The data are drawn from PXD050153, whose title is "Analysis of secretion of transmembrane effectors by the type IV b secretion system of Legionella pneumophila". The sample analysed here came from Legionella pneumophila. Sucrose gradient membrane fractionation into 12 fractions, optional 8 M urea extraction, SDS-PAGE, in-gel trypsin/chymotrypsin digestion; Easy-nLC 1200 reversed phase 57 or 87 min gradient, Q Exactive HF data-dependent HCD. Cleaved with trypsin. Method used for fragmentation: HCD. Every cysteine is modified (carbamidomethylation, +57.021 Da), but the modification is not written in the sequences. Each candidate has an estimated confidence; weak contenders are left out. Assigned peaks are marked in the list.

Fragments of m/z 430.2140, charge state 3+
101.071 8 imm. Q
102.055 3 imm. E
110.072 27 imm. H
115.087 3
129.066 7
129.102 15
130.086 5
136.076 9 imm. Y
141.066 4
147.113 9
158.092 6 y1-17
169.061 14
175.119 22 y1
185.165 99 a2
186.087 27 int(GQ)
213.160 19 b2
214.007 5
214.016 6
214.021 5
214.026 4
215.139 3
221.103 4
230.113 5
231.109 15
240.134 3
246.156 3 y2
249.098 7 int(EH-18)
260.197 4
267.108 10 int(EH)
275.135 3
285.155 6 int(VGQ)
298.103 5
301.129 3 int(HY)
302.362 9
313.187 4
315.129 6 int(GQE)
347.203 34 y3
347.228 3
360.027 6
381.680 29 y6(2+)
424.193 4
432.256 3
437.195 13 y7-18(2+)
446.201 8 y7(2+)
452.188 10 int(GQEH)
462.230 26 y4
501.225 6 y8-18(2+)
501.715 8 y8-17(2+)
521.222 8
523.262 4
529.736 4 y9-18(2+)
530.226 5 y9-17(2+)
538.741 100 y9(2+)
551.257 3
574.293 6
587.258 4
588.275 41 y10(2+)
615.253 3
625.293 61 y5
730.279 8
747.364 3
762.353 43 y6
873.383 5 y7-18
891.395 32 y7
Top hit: IVGQEHYDTAR (prob. 99%)
Modified residues: none; Elemental formula: C55H85N17O19; Calculated mass: 1287.6208 Da; Mass error: -0.5 ppm; Matched intensity: 78%; Backbone bonds with an ion: 9 of 10; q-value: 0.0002; Taxon: Legionella pneumophila